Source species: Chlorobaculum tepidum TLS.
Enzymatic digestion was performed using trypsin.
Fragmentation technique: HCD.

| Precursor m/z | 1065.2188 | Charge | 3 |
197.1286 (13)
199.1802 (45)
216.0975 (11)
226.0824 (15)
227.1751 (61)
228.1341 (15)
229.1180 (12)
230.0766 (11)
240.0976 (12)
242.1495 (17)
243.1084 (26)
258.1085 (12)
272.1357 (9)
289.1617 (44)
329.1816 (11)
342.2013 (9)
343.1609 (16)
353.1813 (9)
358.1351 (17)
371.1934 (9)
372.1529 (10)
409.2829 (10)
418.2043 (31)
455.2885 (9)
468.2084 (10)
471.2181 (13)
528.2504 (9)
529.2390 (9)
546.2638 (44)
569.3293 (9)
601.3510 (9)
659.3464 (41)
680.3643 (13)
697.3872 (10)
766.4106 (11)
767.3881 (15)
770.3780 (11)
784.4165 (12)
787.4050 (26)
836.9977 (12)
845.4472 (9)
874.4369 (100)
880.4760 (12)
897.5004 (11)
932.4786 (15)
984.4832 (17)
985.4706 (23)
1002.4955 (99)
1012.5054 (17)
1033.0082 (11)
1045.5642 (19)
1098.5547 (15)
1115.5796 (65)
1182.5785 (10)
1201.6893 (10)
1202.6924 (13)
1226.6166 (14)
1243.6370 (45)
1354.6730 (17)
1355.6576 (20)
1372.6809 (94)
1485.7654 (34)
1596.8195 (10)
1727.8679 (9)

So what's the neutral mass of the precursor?
The calculation (m/z − 1.00728) × 3 returns 3192.635 Da.

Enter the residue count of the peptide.
The peptide is 27 residues long.

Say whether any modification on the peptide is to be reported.
Nope.

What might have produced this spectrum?
LIVENQSLLNNLDNQIEQLQSQLQENR, 99%

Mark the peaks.
289.1617 [y2+]; 418.2043 [y3+]; 546.2638 [y4+]; 659.3464 [y5+]; 787.4050 [y6+]; 874.4369 [y7+]; 1002.4955 [y8+]; 1115.5796 [y9+]; 1243.6370 [y10+]; 1372.6809 [y11+]; 1485.7654 [y12+]; 1727.8679 [y14+]; 227.1751 [b2+]; 455.2885 [b4+]; 569.3293 [b5+]; 697.3872 [b6+]; 784.4165 [b7+]; 897.5004 [b8+]; 272.1357 [y2-NH3+]; 528.2504 [y4-H2O+]; 529.2390 [y4-NH3+]; 770.3780 [y6-NH3+]; 984.4832 [y8-H2O+]; 985.4706 [y8-NH3+]; 1098.5547 [y9-NH3+]; 1226.6166 [y10-NH3+]; 1354.6730 [y11-H2O+]; 1355.6576 [y11-NH3+]; 680.3643 [b6-NH3+]; 766.4106 [b7-H2O+]; 767.3881 [b7-NH3+]; 880.4760 [b8-NH3+]; 199.1802 [a2+]; 216.0975 [internal-QS]; 228.1341 [internal-LN]; 229.1180 [internal-VE]; 230.0766 [internal-DN]; 240.0976 [internal-EQ-H2O]; 242.1495 [internal-QI]; 243.1084 [internal-NQ]; 258.1085 [internal-EQ]; 329.1816 [internal-QSL]; 342.2013 [internal-IVE]; 343.1609 [internal-VEN]; 353.1813 [internal-QIE-H2O]; 358.1351 [internal-DNQ]; 371.1934 [internal-QIE]; 372.1529 [internal-ENQ]; 471.2181 [internal-VENQ]

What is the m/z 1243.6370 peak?
The identity of the m/z 1243.6370 peak is y10+: the last 10 residues (QLQSQLQENR), charge 1+.

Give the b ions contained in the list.
b2, b4, b5, b6, b7 and b8.